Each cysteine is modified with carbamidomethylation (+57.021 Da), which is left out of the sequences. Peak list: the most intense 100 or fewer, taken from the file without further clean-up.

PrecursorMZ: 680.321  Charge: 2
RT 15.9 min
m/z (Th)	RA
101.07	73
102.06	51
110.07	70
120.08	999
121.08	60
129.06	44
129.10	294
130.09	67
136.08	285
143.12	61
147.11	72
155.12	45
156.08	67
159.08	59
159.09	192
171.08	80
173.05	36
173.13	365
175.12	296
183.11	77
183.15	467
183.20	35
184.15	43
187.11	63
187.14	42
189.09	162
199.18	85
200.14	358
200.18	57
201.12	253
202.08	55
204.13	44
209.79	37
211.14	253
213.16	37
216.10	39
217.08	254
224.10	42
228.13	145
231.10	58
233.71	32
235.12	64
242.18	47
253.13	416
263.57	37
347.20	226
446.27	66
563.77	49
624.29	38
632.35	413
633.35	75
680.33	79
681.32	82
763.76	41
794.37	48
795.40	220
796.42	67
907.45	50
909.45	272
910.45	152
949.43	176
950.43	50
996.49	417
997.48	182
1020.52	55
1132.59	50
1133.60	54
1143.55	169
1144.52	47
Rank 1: TDFSNYWVTAR
Confidence in the match: secure
Other contenders: nothing close
PTMs: none
Calculated mass: 1358.6255 Da
Matched intensity: 52%
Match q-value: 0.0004
Precursor neutral mass: 1358.627 Da
Order taken from the database: T1-D2, T9-A10
Ions assigned:
F immonium: 120.08
F immonium isotope: 121.08
Y immonium: 136.08
W immonium: 159.09
internal VT-CO: 173.13
y_1: 175.12
internal VT-H2O: 183.11
a_2: 189.09
internal VT: 201.12
internal SN: 202.08
b_2: 217.08
y_3: 347.20
y_4: 446.27
y_9-NH3^2: 563.77
y_5: 632.35
y_5 isotope: 633.35
y_6: 795.40
y_7: 909.45
y_8: 996.49
y_9: 1143.55

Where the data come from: Organisms in this study: Dictyostelium discoideum and Salmonella enterica subsp. enterica serovar Typhimurium str. 14028S. Sample conditions: fraction: gel slice 3. Enzyme used for proteolysis: trypsin. Measured on Q Exactive (HCD).